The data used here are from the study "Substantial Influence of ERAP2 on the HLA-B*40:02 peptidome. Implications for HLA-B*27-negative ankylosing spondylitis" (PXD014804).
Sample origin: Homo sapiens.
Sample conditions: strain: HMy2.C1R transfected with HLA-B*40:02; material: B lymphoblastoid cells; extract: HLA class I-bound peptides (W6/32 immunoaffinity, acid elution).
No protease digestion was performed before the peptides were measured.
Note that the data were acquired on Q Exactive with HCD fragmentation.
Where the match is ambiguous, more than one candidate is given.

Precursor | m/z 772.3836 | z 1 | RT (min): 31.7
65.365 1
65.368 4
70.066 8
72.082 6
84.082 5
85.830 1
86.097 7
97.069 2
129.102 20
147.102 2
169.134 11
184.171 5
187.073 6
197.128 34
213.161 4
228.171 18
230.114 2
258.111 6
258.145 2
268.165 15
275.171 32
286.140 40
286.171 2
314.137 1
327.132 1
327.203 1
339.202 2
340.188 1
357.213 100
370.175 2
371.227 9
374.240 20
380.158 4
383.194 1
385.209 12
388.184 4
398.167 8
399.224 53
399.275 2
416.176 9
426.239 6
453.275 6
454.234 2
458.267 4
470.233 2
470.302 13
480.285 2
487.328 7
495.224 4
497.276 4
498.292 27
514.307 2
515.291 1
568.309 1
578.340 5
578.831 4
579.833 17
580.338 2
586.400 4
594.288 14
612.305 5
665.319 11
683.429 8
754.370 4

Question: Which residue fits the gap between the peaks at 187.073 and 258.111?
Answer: Here the gap is 71.038, a match for alanine (A) with its residue mass of 71.037.

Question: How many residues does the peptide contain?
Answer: 9 amino acid residues.

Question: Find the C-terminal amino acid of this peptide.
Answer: Alanine (A)

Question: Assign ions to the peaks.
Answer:
  357.213 y4
  458.267 y5
  515.291 y6
  187.073 b2
  258.111 b3
  416.176 b5
  612.305 b7
  497.276 y6-H2O
  568.309 y7-H2O
  398.167 b5-H2O
  495.224 b6-H2O
  594.288 b7-H2O
  665.319 b8-H2O
  230.114 a3
  388.184 a5
  754.370 prec-H2O
  70.066 P immonium
  72.082 V immonium

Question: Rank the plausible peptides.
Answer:
1. GEAGTPVAA (prob. 0.99)
Probably mixed in: GEVIVKGA [z=1] - y3 275.171, b3 286.140, y5 487.328, y6 586.400